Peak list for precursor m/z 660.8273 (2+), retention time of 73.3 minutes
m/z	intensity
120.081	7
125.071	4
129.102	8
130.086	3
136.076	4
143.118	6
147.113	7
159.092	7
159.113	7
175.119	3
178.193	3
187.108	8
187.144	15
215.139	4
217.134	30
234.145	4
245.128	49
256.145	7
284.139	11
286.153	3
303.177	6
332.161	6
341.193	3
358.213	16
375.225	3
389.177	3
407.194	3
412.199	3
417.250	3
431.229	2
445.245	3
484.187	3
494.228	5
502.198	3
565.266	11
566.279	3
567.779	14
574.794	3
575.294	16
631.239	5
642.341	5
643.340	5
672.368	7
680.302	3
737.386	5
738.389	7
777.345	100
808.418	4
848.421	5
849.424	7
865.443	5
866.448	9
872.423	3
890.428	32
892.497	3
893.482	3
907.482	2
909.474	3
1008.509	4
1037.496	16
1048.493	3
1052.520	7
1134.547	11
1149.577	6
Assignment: VSPFLPDASMEK
How sure: almost certain, 99%
Error: -2.3 ppm | Explained intensity: 64% | Bond coverage: 8 of 11 | Protein: Interphotoreceptor matrix proteoglycan 2 (IMPG2, Q9BZV3) | Location: 582-593 | Precursor neutral mass: 1319.640 Da | Stretches of unproven order: V1-S2, P6-D7, M10-E11
Peak assignments:
147.113	y1
407.194	y3
494.228	y4
565.266	y5
777.345	y7
389.177	y7++
890.428	y8
1037.496	y9
1134.547	y10
567.779	y10++
187.108	b2
431.229	b4
129.102	y1-H2O
130.086	y1-NH3
872.423	y8-H2O
738.389	b7-H2O
159.113	a2
217.134	internal PF-CO
245.128	internal PF
332.161	internal SPF
358.213	internal PFL
445.245	internal SPFL
502.198	internal PDASM
631.239	internal PDASME
120.081	imm. F

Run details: The sample was taken from Homo sapiens. The sample: material: retinal pigment epithelium, organelle-enriched fraction; clinical group: no AMD (Minnesota Grading System stage 1). The sample was digested using trypsin. Instrument: Orbitrap Fusion Lumos.